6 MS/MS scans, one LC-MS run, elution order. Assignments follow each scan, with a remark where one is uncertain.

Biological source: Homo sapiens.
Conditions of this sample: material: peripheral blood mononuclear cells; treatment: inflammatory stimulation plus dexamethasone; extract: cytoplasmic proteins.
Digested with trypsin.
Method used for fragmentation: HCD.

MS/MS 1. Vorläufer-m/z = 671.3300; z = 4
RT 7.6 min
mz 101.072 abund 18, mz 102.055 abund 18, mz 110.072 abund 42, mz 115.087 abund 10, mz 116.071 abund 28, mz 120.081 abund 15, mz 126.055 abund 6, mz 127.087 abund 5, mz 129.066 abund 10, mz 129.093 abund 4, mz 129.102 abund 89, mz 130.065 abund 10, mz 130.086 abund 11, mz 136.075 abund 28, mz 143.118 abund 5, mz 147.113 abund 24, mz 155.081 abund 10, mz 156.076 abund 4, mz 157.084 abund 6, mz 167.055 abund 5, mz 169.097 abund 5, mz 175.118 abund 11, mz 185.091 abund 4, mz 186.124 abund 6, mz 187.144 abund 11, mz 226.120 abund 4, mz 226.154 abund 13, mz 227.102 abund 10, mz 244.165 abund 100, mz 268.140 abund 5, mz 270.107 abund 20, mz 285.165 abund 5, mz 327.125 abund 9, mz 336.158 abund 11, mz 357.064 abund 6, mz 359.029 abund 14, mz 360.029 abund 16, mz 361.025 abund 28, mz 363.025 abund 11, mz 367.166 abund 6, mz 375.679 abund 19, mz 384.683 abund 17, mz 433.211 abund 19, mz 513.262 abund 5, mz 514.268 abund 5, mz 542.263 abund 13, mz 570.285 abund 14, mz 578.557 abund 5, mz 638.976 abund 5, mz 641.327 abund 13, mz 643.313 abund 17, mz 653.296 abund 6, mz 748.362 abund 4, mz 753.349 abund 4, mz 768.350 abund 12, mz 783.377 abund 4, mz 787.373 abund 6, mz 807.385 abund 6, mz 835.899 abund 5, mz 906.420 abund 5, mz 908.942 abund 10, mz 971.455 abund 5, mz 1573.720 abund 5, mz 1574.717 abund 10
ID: QRQEEPPPGPQRPDQSAAAAGPGDPK at M+1 [likely]; QRQEEPPPGPQ[+0.9840]RPDQSAAAAGPGDPK [unlikely]
Either deamidation, or the instrument picked a heavier isotope.
Matched peaks, assuming the first:
- y1, 147.113
- y2, 244.165
- y5, 513.262
- y6, 570.285
- y7, 641.327
- y16 2+, 783.377
- y19 2+, 908.942
- b2, 285.165
- b4, 542.263
- b5 2+, 336.158
- b6, 768.350
- b6 2+, 384.683
- b7 2+, 433.211
- y1-H2O, 129.102
- y1-NH3, 130.086
- y2-H2O, 226.154
- b2-NH3, 268.140
- b5-H2O, 653.296
- b6-H2O 2+, 375.679
- a1, 101.072
- a4, 514.268
- int. PGD, 270.107
- int. GPGD, 327.125
- E immonium, 102.055

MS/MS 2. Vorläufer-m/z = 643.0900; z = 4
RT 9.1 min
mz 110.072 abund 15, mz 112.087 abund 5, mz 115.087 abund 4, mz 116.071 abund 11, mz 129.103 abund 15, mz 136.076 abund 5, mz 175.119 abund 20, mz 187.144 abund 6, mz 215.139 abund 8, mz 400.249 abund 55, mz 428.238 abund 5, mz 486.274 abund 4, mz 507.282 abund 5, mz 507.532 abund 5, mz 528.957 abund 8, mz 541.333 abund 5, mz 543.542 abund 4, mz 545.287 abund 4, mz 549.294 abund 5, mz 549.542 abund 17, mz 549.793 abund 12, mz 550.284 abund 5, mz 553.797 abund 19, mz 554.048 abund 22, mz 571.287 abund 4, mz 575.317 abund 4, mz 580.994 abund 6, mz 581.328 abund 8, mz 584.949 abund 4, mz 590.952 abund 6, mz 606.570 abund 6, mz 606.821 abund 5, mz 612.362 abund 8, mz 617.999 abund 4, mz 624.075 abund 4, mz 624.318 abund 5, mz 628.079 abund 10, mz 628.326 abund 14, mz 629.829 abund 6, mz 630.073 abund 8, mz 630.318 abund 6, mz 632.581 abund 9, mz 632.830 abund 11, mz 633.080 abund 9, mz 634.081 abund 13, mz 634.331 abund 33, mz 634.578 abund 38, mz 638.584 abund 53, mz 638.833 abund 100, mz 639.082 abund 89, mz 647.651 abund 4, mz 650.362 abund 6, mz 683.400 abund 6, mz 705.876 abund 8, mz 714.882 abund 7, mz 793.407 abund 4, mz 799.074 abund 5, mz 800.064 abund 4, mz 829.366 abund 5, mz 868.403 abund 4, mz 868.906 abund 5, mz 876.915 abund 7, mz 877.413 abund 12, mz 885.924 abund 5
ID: ELDGERERREKAEGDVAALNRR [probable]
Modified residues: none; Intensity explained: 60%
Matched peaks:
- y1, 175.119
- y7 2+, 400.249
- y9 2+, 486.274
- y12 2+, 650.362
- y13 2+, 714.882
- y14 3+, 528.957
- y15 3+, 580.994
- y19 4+, 553.797
- b7, 829.366
- b9 2+, 571.287
- b15 2+, 885.924
- b15 3+, 590.952
- b17 3+, 647.651
- b21 3+, 799.074
- y3-NH3, 428.238
- y5-NH3, 612.362
- y6-NH3, 683.400
- y13-H2O 2+, 705.876
- b15-H2O 2+, 876.915
- b15-NH3 2+, 877.413
- a2, 215.139
- prec-H2O 4+, 638.584
- prec-NH3 4+, 638.833
- R-NH3 immonium, 112.087
- y19 4+ iso1, 554.048
- y15 3+ iso1, 581.328
- prec-NH3 4+ iso1, 639.082

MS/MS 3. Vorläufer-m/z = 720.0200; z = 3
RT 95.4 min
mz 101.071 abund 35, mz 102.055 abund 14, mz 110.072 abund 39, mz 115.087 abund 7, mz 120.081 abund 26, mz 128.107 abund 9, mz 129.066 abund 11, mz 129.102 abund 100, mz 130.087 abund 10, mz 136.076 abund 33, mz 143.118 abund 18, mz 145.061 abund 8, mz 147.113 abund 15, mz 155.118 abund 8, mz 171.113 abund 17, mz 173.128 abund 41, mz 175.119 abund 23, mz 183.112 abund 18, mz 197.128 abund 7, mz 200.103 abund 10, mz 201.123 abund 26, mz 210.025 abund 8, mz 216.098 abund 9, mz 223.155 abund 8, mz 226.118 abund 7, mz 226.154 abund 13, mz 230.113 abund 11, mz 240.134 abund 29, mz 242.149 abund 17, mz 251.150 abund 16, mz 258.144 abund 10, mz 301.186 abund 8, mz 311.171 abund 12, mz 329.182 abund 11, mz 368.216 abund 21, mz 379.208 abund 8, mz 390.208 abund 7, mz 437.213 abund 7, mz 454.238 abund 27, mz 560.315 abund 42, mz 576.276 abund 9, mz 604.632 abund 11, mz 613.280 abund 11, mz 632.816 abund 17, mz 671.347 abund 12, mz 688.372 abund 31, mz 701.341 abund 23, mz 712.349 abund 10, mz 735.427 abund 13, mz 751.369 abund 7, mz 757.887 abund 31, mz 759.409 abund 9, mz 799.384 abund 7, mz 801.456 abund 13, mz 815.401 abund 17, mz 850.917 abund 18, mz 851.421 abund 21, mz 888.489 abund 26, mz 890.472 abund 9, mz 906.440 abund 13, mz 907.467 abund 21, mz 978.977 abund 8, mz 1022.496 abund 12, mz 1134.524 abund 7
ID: LSGAQADLHIEDGDSIRFGR at M+1 [likely]; LSGAQ[+0.9840]ADLHIEDGDSIRFGR [unlikely]
Either deamidation, or the instrument picked a heavier isotope.
Matched peaks, assuming the first:
- y1, 175.119
- y3, 379.208
- y6, 735.427
- y6 2+, 368.216
- y8, 907.467
- y8 2+, 454.238
- y9, 1022.496
- y10 2+, 576.276
- y11 2+, 632.816
- y12 2+, 701.341
- y13 2+, 757.887
- y14 2+, 815.401
- y15 2+, 850.917
- y18 2+, 978.977
- b2, 201.123
- b3, 258.144
- b4, 329.182
- y10-NH3, 1134.524
- y16-NH3 2+, 906.440
- b2-H2O, 183.112
- b3-H2O, 240.134
- b4-H2O, 311.171
- a2, 173.128
- a4, 301.186
- int. GA, 129.066
- int. SG, 145.061
- int. AQ, 200.103
- int. SGA, 216.098
- int. LH-CO, 223.155
- int. LH, 251.150
- int. ADLH, 437.213
- Q immonium, 101.071
- E immonium, 102.055
- H immonium, 110.072
- F immonium, 120.081
- y15 2+ iso1, 851.421

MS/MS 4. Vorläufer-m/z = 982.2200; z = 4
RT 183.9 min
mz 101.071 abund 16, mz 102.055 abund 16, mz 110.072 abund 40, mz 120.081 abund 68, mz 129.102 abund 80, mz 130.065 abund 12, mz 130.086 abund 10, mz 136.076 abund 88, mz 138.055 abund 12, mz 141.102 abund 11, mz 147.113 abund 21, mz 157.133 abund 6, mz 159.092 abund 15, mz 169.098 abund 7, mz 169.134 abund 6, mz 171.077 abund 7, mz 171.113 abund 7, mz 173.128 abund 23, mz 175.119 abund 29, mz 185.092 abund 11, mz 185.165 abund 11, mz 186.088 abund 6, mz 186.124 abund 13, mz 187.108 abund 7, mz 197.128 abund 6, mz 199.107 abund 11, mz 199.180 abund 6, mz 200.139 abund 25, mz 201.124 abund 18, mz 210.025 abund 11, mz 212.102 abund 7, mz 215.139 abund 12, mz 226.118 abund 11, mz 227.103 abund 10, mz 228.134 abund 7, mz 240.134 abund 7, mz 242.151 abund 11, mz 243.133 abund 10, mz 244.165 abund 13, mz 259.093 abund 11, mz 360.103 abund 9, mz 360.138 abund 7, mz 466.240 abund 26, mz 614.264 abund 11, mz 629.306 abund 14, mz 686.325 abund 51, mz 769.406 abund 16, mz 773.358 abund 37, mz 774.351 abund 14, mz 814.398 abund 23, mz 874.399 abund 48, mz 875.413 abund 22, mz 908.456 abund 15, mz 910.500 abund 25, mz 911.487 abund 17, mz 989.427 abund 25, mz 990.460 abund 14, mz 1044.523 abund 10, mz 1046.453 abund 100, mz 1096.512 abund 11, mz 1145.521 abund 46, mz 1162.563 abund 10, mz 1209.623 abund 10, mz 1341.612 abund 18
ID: TPEELRAIKQVYEEEYGSSLEDDVVGDTSGYYQR [probable]
Modified residues: none; Intensity explained: 55%
Matched peaks:
- y1, 175.119
- y3, 466.240
- y4, 629.306
- y5, 686.325
- y6, 773.358
- y7, 874.399
- y8, 989.427
- y9, 1046.453
- y10, 1145.521
- b2, 199.107
- b8, 910.500
- b15 2+, 908.456
- b23 2+, 1341.612
- a2, 171.113
- int. SL-CO, 173.128
- int. QV-CO, 200.139
- int. SL, 201.124
- int. EL-CO, 215.139
- int. PE, 227.103
- int. QV, 228.134
- int. EL, 243.133
- int. EE, 259.093
- int. EDD, 360.103
- Q immonium, 101.071
- E immonium, 102.055
- Y immonium, 136.076

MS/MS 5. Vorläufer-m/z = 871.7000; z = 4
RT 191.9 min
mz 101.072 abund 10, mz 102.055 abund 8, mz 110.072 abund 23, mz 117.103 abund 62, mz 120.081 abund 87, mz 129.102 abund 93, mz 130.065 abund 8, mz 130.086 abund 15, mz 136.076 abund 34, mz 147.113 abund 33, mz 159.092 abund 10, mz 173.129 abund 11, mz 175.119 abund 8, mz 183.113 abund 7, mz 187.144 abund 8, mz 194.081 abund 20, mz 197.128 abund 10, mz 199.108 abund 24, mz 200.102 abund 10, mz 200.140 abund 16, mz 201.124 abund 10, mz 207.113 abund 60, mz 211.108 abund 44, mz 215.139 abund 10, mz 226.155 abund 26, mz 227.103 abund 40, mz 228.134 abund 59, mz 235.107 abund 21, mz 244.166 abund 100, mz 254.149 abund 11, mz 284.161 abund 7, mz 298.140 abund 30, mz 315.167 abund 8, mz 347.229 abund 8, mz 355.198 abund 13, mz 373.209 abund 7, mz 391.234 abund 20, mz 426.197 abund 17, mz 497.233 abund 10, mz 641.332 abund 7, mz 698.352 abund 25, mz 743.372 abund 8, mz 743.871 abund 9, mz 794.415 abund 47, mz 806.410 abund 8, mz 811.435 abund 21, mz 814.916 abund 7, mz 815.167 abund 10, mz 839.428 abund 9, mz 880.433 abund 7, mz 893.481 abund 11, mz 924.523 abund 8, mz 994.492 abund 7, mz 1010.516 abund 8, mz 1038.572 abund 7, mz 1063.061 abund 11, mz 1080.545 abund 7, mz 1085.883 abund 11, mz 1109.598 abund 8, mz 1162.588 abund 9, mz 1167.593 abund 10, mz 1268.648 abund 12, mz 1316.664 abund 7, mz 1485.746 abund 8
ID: VQPEAQAKVDVFREDLC[+57.0215]TKTENLLGSYFPK at M+1 [probable]
Modified residues: carbamidomethylation on C17; Intensity explained: 66%
Matched peaks:
- y1, 147.113
- y2, 244.166
- y3, 391.234
- y5, 641.332
- y6, 698.352
- y7, 811.435
- y8, 924.523
- y9, 1038.572
- y10, 1167.593
- y11, 1268.648
- y20 3+, 806.410
- y26 3+, 1010.516
- y28 3+, 1085.883
- b2, 228.134
- b28 3+, 1080.545
- y1-H2O, 129.102
- y1-NH3, 130.086
- y2-H2O, 226.155
- y7-NH3, 794.415
- b2-NH3, 211.108
- a2, 200.140
- int. PE-CO, 199.108
- int. AQ, 200.102
- int. PE, 227.103
- int. PEA, 298.140
- int. QPEA, 426.197
- int. PEAQA, 497.233
- Q immonium, 101.072
- E immonium, 102.055
- F immonium, 120.081
- Y immonium, 136.076

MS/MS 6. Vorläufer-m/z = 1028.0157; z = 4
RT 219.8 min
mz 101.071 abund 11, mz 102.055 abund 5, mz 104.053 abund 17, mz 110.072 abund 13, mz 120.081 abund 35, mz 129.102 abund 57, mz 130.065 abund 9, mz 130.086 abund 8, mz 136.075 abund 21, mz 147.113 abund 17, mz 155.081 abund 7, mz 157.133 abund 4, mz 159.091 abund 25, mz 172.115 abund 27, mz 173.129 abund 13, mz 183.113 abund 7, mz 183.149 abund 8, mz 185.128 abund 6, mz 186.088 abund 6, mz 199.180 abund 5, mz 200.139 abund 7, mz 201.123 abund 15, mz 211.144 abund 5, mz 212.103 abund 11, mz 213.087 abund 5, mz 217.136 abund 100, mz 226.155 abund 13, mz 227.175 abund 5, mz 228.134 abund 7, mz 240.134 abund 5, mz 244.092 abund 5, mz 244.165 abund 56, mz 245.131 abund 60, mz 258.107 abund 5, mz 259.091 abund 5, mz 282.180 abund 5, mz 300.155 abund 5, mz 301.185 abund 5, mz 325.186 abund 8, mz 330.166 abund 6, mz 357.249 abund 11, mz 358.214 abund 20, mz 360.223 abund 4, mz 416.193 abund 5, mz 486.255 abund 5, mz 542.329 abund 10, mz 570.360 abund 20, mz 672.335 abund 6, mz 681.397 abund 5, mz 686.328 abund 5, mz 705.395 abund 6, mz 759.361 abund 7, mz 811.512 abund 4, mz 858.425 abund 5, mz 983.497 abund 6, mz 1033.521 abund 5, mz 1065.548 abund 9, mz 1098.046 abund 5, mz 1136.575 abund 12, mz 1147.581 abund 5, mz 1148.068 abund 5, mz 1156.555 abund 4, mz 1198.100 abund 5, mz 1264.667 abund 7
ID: MLLADQGQSWKEEVVTVETWQEGSLKASC[+57.0215]LYGQLPK [probable]
Modified residues: carbamidomethylation on C29; Intensity explained: 75%
Matched peaks:
- y1, 147.113
- y2, 244.165
- y3, 357.249
- y5, 542.329
- y6, 705.395
- y9, 1065.548
- y10, 1136.575
- y11, 1264.667
- y18 2+, 1033.521
- y19 2+, 1098.046
- y20 2+, 1147.581
- y21 2+, 1198.100
- b2, 245.131
- b3, 358.214
- b6, 672.335
- y1-H2O, 129.102
- y1-NH3, 130.086
- y2-H2O, 226.155
- a2, 217.136
- int. LA-CO, 157.133
- int. VT-CO, 173.129
- int. VT-H2O, 183.113
- int. LP-CO, 183.149
- int. LA, 185.128
- int. QG, 186.088
- int. LL-CO, 199.180
- int. KA, 200.139
- int. VT, 201.123
- int. LP, 211.144
- int. LL, 227.175
- int. DQ, 244.092
- int. QE, 258.107
- int. EE, 259.091
- int. LAD, 300.155
- int. TVE, 330.166
- int. TWQ, 416.193
- int. KEEV, 486.255
- Q immonium, 101.071
- E immonium, 102.055
- M immonium, 104.053
- Y immonium, 136.075
- W immonium, 159.091